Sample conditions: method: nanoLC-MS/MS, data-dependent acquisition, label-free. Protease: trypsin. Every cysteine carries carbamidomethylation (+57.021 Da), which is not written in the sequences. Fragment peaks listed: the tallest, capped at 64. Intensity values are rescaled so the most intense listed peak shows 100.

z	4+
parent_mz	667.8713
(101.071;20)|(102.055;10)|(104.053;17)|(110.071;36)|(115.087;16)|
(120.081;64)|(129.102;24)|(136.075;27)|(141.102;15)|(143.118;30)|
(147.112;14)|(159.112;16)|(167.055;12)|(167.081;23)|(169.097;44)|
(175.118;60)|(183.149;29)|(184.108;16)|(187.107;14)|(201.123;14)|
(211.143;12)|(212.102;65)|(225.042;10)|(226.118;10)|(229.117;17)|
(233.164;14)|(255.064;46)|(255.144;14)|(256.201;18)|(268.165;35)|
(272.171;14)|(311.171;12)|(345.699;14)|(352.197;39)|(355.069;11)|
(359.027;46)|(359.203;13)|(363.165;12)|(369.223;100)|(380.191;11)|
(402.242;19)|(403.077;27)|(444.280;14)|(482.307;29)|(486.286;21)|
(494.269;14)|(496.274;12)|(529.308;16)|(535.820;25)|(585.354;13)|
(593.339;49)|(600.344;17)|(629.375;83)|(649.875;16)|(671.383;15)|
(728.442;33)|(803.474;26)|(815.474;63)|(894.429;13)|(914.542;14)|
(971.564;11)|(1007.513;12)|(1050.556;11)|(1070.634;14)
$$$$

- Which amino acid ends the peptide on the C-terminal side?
  R (arginine).

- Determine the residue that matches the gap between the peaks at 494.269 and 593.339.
  Observed 99.070, residue mass 99.068, matched to valine (V).

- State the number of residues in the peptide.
  The peptide is 24 residues long.

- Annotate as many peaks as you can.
  102.055 -> imm(E); 104.053 -> imm(M); 110.071 -> imm(H); 120.081 -> imm(F); 141.102 -> PA-CO internal; 159.112 -> VS-CO internal; 169.097 -> PA internal; 175.118 -> y1; 183.149 -> PI-CO internal; 184.108 -> NP-CO internal; 187.107 -> VS internal; 201.123 -> DL-CO internal; 211.143 -> PI internal; 212.102 -> NP internal; 226.118 -> b2-H2O; 229.117 -> DL internal; 255.144 -> y2-NH3; 268.165 -> PAV internal; 272.171 -> y2; 311.171 -> PNV internal; 345.699 -> b6²⁺; 352.197 -> y3-NH3; 369.223 -> y3; 402.242 -> b7²⁺; 482.307 -> y4; 486.286 -> b9²⁺; 494.269 -> b4; 496.274 -> PAVVE internal; 535.820 -> b10²⁺; 585.354 -> b11²⁺; 593.339 -> b5; 629.375 -> y5; 649.875 -> b12²⁺; 728.442 -> y6; 803.474 -> b7; 815.474 -> y7; 914.542 -> y8; 971.564 -> b9; 1070.634 -> b10

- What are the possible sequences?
  KDLHVPIPAVVEMNPNVSVFIPPR
Match confidence: 99%

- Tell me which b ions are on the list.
  b4, b5, b6, b7, b9, b10, b11 and b12.

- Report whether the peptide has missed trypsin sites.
  It contains 1, located after K1.

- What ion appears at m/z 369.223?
  m/z 369.223 is identified as y3, representing the last 3 residues (PPR), charge 1+.

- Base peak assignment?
  m/z 369.223 is labelled y3, which refers to the last 3 residues (PPR), charge 1+.